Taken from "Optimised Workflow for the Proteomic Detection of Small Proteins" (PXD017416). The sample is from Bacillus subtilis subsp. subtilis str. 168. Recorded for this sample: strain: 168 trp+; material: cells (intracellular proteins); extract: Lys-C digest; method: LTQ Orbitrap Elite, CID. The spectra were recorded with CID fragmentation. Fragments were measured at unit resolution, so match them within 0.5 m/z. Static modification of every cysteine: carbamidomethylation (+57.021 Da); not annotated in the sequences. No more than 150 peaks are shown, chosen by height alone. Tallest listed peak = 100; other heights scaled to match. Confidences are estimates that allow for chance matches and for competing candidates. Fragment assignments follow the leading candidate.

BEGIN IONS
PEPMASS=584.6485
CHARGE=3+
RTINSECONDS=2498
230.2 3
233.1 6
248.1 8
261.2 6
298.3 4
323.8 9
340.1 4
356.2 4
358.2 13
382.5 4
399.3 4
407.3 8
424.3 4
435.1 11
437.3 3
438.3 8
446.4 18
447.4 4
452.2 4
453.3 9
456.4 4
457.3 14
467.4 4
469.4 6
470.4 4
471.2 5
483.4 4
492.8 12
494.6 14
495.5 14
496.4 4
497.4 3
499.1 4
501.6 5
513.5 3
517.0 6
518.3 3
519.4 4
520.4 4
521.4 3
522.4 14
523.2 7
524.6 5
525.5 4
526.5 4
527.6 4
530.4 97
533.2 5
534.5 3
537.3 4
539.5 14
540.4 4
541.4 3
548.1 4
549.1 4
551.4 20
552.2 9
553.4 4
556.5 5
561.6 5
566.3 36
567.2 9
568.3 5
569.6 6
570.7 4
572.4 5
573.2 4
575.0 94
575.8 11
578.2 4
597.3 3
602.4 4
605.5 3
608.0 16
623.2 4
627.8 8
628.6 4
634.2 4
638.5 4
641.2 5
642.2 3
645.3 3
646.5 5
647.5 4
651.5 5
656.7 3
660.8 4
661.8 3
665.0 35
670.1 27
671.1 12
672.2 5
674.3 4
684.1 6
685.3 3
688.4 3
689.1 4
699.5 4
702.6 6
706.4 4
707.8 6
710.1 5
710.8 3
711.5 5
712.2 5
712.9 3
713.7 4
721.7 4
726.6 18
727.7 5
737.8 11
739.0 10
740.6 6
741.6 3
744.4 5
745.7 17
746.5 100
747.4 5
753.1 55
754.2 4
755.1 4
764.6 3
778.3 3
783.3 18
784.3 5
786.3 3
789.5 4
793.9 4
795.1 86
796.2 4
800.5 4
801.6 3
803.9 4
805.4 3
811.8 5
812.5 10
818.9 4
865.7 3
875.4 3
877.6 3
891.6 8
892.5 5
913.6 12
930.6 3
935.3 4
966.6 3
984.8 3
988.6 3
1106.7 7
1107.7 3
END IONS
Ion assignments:
  248.1 y2
  261.2 b2
  323.8 y5²⁺
  424.3 b3
  438.3 y7²⁺
  494.6 y8²⁺
  530.4 y13³⁺
  533.2 y4
  551.4 y9²⁺
  608.0 y10²⁺
  646.5 y5
  665.0 y11²⁺
  746.5 y12²⁺
  753.1 b12²⁺
  795.1 y13²⁺
  875.4 y7
  988.6 y8
Putative IDs:
1) YPYNLLINDLRETK, 99%
Modified residues: none; Elemental formula: C80H126N20O24; Precursor mass error: -1.0 ppm; Protein's organism: Bacillus subtilis; Measured neutral mass: 1750.924 Da